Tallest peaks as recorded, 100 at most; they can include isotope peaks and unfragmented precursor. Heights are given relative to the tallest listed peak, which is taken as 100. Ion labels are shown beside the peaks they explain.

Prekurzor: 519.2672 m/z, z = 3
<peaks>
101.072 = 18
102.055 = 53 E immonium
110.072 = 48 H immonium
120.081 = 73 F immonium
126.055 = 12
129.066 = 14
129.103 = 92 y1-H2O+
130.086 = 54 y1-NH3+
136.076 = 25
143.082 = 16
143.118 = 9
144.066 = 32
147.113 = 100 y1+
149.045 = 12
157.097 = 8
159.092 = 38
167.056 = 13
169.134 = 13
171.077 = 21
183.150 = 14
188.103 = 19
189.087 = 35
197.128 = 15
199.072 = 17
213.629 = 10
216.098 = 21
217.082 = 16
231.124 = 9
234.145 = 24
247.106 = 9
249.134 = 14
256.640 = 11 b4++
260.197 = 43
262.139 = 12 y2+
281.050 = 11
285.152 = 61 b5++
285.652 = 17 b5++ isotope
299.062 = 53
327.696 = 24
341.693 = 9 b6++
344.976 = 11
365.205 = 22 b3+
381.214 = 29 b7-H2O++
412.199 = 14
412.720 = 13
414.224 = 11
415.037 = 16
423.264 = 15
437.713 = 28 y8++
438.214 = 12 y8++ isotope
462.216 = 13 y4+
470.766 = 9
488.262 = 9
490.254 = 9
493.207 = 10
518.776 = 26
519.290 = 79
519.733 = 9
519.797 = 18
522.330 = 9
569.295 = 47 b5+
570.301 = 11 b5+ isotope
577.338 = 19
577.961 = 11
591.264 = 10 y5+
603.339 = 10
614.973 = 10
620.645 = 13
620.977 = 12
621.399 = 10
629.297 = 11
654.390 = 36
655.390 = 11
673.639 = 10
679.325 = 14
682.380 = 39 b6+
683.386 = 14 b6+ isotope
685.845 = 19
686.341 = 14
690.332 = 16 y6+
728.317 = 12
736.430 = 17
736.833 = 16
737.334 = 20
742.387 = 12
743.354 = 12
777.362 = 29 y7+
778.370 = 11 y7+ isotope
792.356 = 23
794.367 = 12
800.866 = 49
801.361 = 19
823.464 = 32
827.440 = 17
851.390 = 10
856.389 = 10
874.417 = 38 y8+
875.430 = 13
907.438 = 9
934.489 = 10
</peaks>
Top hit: RAHFGLPSVEAEDK 99%
Mods: none; Chemical formula: C68H106N20O22; Calculated mass: 1554.7791 Da; Explained intensity: 39%; Bonds covered: 10 of 13; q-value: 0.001; Observed mass: 1554.780 Da; Residues the ladder does not order: R1-H3, A11-E12

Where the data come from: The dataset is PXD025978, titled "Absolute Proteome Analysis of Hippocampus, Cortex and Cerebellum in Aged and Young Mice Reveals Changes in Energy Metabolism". The material is from Mus musculus. Sample conditions: strain: C57BL/10J; extract: SDS lysate, MED FASP LysC and trypsin digest. The enzyme used for digestion was trypsin. The mass spectrometer used was Q Exactive HF, with HCD as the fragmentation method.